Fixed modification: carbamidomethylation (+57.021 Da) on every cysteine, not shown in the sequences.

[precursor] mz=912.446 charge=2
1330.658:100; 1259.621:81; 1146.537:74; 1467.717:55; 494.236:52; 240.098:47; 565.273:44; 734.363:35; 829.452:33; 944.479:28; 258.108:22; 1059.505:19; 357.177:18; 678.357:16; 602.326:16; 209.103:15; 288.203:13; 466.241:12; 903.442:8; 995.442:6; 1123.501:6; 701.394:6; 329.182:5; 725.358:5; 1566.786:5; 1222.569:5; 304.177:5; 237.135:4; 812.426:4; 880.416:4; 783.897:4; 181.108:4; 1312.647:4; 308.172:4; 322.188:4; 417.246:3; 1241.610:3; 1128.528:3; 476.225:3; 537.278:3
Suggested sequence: (+42.01)-SQVHALSDDQVGQELR (99%)
Modified residues: acetylation on the N-terminus
Chemical formula: C75H122N24O29
Theoretical neutral mass: 1822.8810 Da
Protein: Vacuolar ATP synthase subunit e-like protein (CTHT_0012830, G0S198)
Stretches of unproven order: S1-Q2, G12-Q13, L15-R16
Peak annotations: 181.108 is int(HA-CO), 209.103 is int(HA), 237.135 is int(VH), 240.098 is b2-H2O, 258.108 is b2, 288.203 is y2, 308.172 is int(VHA), 322.188 is int(HAL), 329.182 is a3, 357.177 is b3, 417.246 is y3, 466.241 is a4, 476.225 is b4-H2O, 494.236 is b4, 537.278 is a5, 565.273 is b5, 602.326 is y5, 678.357 is b6, 701.394 is y6, 725.358 is y13-H2O²⁺, 734.363 is y13²⁺, 783.897 is y14²⁺, 812.426 is y7-NH3, 829.452 is y7, 880.416 is b8, 903.442 is p-H2O²⁺, 944.479 is y8, 995.442 is b9, 1059.505 is y9, 1123.501 is b10, 1128.528 is y10-H2O, 1146.537 is y10, 1222.569 is b11, 1241.610 is y11-H2O, 1259.621 is y11, 1312.647 is y12-H2O, 1330.658 is y12, 1467.717 is y13, 1566.786 is y14

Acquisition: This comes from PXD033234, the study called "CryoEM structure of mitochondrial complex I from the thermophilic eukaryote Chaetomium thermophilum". Sampled organism(s): Thermochaetoides thermophila. Recorded for this sample: material: purified mitochondrial complex I. Cleavage enzyme: trypsin. Spectra were recorded on Orbitrap Fusion Lumos using HCD fragmentation.